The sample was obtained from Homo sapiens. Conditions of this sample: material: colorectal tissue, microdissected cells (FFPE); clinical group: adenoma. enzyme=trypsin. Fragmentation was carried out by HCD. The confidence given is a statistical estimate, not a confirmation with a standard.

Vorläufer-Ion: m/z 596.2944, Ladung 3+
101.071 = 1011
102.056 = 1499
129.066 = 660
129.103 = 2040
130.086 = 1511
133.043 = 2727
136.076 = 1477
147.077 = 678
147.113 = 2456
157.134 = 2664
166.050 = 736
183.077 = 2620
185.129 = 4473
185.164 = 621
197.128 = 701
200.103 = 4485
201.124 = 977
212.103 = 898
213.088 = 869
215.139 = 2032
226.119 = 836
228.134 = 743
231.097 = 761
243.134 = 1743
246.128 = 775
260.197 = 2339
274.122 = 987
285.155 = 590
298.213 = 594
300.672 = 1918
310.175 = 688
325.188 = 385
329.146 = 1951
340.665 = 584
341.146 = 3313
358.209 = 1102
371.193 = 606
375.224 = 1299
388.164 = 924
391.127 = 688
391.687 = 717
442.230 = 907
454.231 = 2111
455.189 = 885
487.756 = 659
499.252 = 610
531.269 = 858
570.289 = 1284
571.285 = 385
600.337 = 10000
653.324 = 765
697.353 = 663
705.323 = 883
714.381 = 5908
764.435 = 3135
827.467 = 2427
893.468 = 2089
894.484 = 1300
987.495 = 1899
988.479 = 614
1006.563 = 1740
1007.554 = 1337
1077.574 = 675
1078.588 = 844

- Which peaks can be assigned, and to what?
  - 101.07: imm(Q)
- 102.06: imm(E)
- 129.07: internal-GA
- 129.10: y1-H2O
- 130.09: y1-NH3
- 133.04: imm(C(cam))
- 147.11: y1
- 183.08: b2-NH3
- 200.10: b2
- 212.10: internal-NP
- 213.09: internal-TE-H2O
- 215.14: internal-EL-CO
- 226.12: internal-PQ
- 228.13: internal-LN
- 231.10: internal-TE
- 243.13: internal-EL
- 246.13: internal-C[Carbamidomethyl]L-CO
- 260.20: y2
- 274.12: internal-C[Carbamidomethyl]L
- 300.67: y5^2+
- 325.19: internal-LNP
- 329.15: b3
- 341.15: internal-PQD
- 371.19: internal-QEL
- 375.22: y3
- 388.16: internal-C[Carbamidomethyl]LN
- 391.13: internal-TEC[Carbamidomethyl]
- 442.23: b4
- 454.23: internal-PQDL
- 455.19: internal-NPQD
- 499.25: b5
- 570.29: b6
- 600.34: y5
- 653.32: b7-H2O
- 697.35: y6-NH3
- 714.38: y6
- 827.47: y7
- 987.50: y8

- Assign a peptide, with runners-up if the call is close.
  1. AQELGATEC[Carbamidomethyl]LNPQDLK (99%)